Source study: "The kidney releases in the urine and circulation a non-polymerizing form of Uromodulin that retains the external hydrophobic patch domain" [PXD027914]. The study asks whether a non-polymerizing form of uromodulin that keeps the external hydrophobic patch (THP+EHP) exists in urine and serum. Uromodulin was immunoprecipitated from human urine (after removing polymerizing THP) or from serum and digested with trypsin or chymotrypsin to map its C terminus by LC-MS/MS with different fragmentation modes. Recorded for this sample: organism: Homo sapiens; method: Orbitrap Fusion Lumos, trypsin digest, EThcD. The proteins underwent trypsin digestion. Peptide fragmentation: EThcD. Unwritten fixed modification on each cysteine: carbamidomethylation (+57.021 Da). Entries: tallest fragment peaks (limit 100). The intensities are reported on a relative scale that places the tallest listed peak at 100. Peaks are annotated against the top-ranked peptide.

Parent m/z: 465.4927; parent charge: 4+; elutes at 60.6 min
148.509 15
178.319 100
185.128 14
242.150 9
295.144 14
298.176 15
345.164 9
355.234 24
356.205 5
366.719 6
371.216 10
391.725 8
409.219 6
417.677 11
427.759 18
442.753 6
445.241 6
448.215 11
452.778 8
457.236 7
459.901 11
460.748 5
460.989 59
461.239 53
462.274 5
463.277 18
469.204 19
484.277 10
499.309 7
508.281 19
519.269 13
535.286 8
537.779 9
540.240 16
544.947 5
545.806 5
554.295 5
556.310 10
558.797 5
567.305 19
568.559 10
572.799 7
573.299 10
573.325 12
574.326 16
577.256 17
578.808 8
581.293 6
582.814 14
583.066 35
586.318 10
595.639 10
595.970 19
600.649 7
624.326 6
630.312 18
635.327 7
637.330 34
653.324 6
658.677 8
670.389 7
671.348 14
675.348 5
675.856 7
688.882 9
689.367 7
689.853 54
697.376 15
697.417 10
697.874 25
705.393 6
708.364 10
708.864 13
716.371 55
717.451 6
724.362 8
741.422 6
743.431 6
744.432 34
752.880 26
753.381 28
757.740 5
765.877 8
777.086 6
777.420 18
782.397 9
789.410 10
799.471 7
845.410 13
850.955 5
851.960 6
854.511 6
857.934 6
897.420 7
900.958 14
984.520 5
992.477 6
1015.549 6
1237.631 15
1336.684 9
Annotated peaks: 535.286 (y4), 442.753 (y7++), 356.205 (z3), 519.269 (z4), 1015.549 (z8), 508.281 (z8++), 572.799 (z9++), 630.312 (z10++), 708.364 (z11++), 765.877 (z12++), 857.934 (z14++), 445.241 (c4), 716.371 (c6), 845.410 (c7), 992.477 (c8), 671.348 (c11++), 752.880 (c12++), 544.947 (c13+++), 460.989 (prec-H2O++++), 461.239 (prec-NH3++++), 573.299 (z9++ isotope), 708.864 (z11++ isotope), 753.381 (c12++ isotope)
First choice: QALDRDEFVLHYQPK, 0.99
Elemental formula: C84H127N23O25
Error: +2.3 ppm
Matched intensity: 29%
Measured neutral mass: 1857.942 Da